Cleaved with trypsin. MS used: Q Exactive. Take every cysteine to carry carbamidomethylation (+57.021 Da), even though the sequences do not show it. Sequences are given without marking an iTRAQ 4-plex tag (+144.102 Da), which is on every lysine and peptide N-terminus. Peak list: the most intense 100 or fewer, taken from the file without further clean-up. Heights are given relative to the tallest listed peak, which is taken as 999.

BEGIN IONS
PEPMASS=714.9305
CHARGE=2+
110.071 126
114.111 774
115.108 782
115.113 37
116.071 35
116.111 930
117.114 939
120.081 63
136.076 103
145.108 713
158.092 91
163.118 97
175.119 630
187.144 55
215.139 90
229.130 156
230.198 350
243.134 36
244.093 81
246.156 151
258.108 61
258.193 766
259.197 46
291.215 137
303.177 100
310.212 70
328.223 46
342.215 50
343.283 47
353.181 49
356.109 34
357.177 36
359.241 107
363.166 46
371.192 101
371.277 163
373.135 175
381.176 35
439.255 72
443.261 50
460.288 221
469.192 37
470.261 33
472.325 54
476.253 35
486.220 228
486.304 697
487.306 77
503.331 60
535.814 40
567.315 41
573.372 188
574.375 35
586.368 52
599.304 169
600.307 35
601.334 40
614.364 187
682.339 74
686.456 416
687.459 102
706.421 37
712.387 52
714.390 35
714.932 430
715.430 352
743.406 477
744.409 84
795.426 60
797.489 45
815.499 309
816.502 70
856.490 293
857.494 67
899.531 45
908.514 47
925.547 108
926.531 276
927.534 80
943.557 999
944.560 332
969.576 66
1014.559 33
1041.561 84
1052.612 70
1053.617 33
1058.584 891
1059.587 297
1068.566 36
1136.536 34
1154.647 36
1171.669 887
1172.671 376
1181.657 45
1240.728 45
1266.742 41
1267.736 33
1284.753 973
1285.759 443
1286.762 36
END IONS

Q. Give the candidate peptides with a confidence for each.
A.
1. LIDQELITIAR - very strong, 99%

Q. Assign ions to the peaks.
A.
943.557	y_8
117.114	tag reporter
116.111	tag reporter
1058.584	y_9
1171.669	y_10
115.108	tag reporter
114.111	tag reporter
258.193	b_1
145.108	cleaved tag
486.304	b_3
175.119	y_1
743.406	b_5
714.932	prec^2
686.456	y_6
1172.671	y_10 M+1
715.430	prec^2 M+1
230.198	a_1
944.560	y_8 M+1
815.499	y_7
1059.587	y_9 M+1
856.490	b_6
926.531	y_8-NH3
486.220	internal IDQE
460.288	y_4
573.372	y_5
614.364	b_4
373.135	internal DQE
371.277	b_2
229.130	y_2-NH3
246.156	y_2
925.547	y_8-H2O
359.241	y_3
687.459	y_6 M+1
371.192	internal QEL
158.092	y_1-NH3
215.139	internal IT
744.409	b_5 M+1
1041.561	y_9-NH3
244.093	internal DQ
927.534	y_8-NH3 M+1
487.306	b_3 M+1
310.212	internal LIT-H2O
816.502	y_7 M+1
1052.612	b_8-H2O
857.494	b_6 M+1
969.576	b_7
258.108	internal QE
187.144	internal IT-CO
586.368	a_4
342.215	y_3-NH3
443.261	y_4-NH3
353.181	internal QEL-H2O
343.283	a_2
328.223	internal LIT
259.197	b_1 M+1
797.489	y_7-H2O
706.421	prec-NH3^2
115.113	tag reporter
1154.647	y_10-NH3
357.177	internal IDQ
243.134	internal EL
574.375	y_5 M+1
1053.617	b_8-H2O M+1

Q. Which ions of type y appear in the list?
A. y1, y2, y3, y4, y5, y6, y7, y8, y9 and y10.

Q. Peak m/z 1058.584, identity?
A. The signal at m/z 1058.584 corresponds to y_9, namely the last 9 residues (DQELITIAR), charge 1+.

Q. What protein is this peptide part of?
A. EF-hand domain-containing family member C2 (Efhc2, Q9D485), residues 594 to 604.